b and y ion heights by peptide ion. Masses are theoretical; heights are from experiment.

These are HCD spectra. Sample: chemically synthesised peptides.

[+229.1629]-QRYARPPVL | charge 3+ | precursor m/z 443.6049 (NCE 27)
132.102|999 (y1)
257.669|999 (b2^2)
425.276|500 (y4)
452.769|500 (b5^2)
815.477|500 (y7)

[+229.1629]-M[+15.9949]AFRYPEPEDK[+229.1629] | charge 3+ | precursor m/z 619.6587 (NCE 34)
359.203|559 (y4^2)
376.210|290 (b4^2)
376.276|919 (y1)
377.206|80 (b1)
423.724|10 (y5^2)
448.243|60 (b2)
457.741|70 (b5^2)
472.250|80 (y6^2)
491.303|300 (y2)
506.268|10 (b6^2)
553.782|70 (y7^2)
570.789|390 (b7^2)
595.311|40 (b3)
631.833|40 (y8^2)
683.837|30 (b9^2)
705.367|100 (y9^2)
717.398|999 (y4)
740.885|360 (y10^2)
846.441|50 (y5)
943.493|150 (y6)
1106.557|40 (y7)
1140.571|20 (b7)

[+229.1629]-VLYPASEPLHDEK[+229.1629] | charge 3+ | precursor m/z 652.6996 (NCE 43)
329.239|450 (b1)
376.276|270 (y1)
379.206|440 (y4^2)
435.748|30 (y5^2)
442.323|749 (b2)
484.274|40 (y6^2)
505.318|490 (y2)
605.386|999 (b3)
620.345|629 (y3)
676.356|10 (y10^2)
702.439|40 (b4)
726.390|20 (b11^2)
757.404|260 (y4)
773.476|140 (b5)
860.508|110 (b6)
870.488|60 (y5)
967.541|70 (y6)
989.551|140 (b7)
1086.603|20 (b8)

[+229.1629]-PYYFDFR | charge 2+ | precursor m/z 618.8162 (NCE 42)
175.119|290 (y1)
322.187|999 (y2)
490.286|140 (b2)
653.350|80 (b3)
800.418|20 (b4)
915.445|70 (b5)